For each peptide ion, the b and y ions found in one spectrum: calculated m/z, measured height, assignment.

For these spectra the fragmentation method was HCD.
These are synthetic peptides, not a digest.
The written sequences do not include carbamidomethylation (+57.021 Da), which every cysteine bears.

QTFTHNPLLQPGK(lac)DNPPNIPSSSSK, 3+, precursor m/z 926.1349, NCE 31
* 147.11: I = 8.9 y1
* 230.11: I = 5.6 b2
* 234.14: I = 4.6 y2
* 321.18: I = 8.1 y3
* 365.17: I = 6.4 b6++
* 408.21: I = 3.5 y4
* 413.70: I = 6.8 b7++
* 495.24: I = 6.2 y5
* 507.27: I = 33.2 y10++
* 526.78: I = 2.0 b9++
* 564.29: I = 3.0 y11++
* 592.29: I = 100.0 y6
* 615.29: I = 3.0 b5
* 705.38: I = 10.0 y7
* 721.86: I = 1.7 y13++
* 729.33: I = 22.9 b6
* 750.37: I = 0.8 y14++
* 767.90: I = 3.2 b13++
* 798.90: I = 33.8 y15++
* 819.42: I = 3.7 y8
* 825.42: I = 3.1 b14++
* 826.38: I = 2.5 b7
* 916.47: I = 22.7 y9
* 919.47: I = 1.0 y17++
* 930.97: I = 0.8 b16++
* 939.47: I = 8.1 b8
* 979.49: I = 4.6 b17++
* 1013.53: I = 57.3 y10
* 1024.54: I = 3.5 y19++
* 1052.55: I = 29.5 b9
* 1127.57: I = 14.6 y11
* 1180.61: I = 34.7 b10
* 1228.61: I = 0.4 b22++
* 1242.60: I = 12.2 y12
* 1274.15: I = 0.8 y23++
* 1277.66: I = 1.0 b11
* 1334.69: I = 4.0 b12
* 1442.71: I = 1.1 y13
* 1499.73: I = 4.9 y14
* 1534.80: I = 0.9 b13
* 1596.79: I = 10.7 y15
* 1649.83: I = 0.3 b14
* 1763.87: I = 1.7 b15

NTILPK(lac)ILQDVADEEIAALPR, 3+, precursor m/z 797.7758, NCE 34
* 175.12: I = 32.2 y1
* 216.10: I = 49.6 b2
* 272.17: I = 71.6 y2
* 329.18: I = 76.0 b3
* 385.26: I = 43.6 y3
* 442.27: I = 38.4 b4
* 456.29: I = 57.3 y4
* 527.33: I = 100.0 y5
* 640.41: I = 65.2 y6
* 739.43: I = 15.2 b6
* 769.46: I = 45.0 y7
* 852.52: I = 11.5 b7
* 898.50: I = 33.5 y8
* 1013.53: I = 68.2 y9
* 1084.56: I = 93.8 y10
* 1183.63: I = 23.8 y11
* 1208.69: I = 7.6 b10
* 1298.66: I = 27.5 y12
* 1426.72: I = 19.0 y13
* 1539.80: I = 13.0 y14
* 1652.89: I = 12.5 y15

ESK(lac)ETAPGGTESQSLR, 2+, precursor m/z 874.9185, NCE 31
* 175.12: I = 31.8 y1
* 217.08: I = 7.6 b2
* 288.20: I = 11.1 y2
* 375.24: I = 5.5 y3
* 417.20: I = 12.6 b3
* 439.22: I = 0.6 y8++
* 516.26: I = 10.6 y10++
* 546.24: I = 7.8 b4
* 551.78: I = 2.3 y11++
* 590.33: I = 9.1 y5
* 647.29: I = 2.4 b5
* 718.33: I = 3.5 b6
* 719.37: I = 3.2 y6
* 820.42: I = 3.0 y7
* 877.44: I = 2.0 y8
* 934.46: I = 7.0 y9
* 1031.51: I = 100.0 y10
* 1102.55: I = 10.3 y11
* 1203.60: I = 25.6 y12
* 1332.64: I = 5.4 y13

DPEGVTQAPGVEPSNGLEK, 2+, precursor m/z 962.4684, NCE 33
* 399.15: I = 30.4 b4
* 498.22: I = 30.1 b5
* 744.39: I = 64.2 y7
* 798.36: I = 36.8 b8
* 873.43: I = 55.7 y8
* 1029.52: I = 17.8 y10
* 1126.57: I = 100.0 y11
* 1197.61: I = 29.6 y12

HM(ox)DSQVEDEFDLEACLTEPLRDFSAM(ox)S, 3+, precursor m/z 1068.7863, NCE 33
* 253.09: I = 67.5 y2
* 544.20: I = 20.5 b9++
* 615.22: I = 21.5 b5
* 675.25: I = 17.0 b11++
* 714.29: I = 49.7 b6
* 843.33: I = 31.9 b7
* 1039.49: I = 100.0 y9
* 1087.40: I = 51.6 b9
* 1168.53: I = 24.9 y10
* 1234.47: I = 18.6 b10
* 1269.58: I = 41.4 y11
* 1349.49: I = 79.4 b11
* 1591.62: I = 25.7 b13